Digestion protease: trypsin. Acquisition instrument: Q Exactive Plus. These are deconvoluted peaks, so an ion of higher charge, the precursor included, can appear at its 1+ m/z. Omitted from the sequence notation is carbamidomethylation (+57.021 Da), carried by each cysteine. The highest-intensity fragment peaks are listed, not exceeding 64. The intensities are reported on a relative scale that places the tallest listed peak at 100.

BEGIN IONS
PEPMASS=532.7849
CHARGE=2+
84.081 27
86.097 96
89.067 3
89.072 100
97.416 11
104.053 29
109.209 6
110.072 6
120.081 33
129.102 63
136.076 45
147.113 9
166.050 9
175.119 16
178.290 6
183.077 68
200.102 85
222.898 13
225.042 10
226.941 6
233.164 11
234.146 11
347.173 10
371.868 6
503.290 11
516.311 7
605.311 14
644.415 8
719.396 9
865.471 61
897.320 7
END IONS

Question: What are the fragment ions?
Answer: {"147.113": "y1 +K", "234.146": "y2 +S", "605.311": "y5 +EEL", "865.471": "y7 +FL", "200.102": "b2 +AQ", "347.173": "b3 +F", "129.102": "y1-H2O", "183.077": "b2-NH3", "84.081": "immonium K-NH3", "86.097": "immonium L/I", "120.081": "immonium F"}

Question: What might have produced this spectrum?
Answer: AQFLEELSK
Conf.: 0.99

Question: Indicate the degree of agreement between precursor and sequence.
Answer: Error in ppm: +0.3 (calculated m/z 532.7848).

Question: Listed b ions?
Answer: b2 and b3.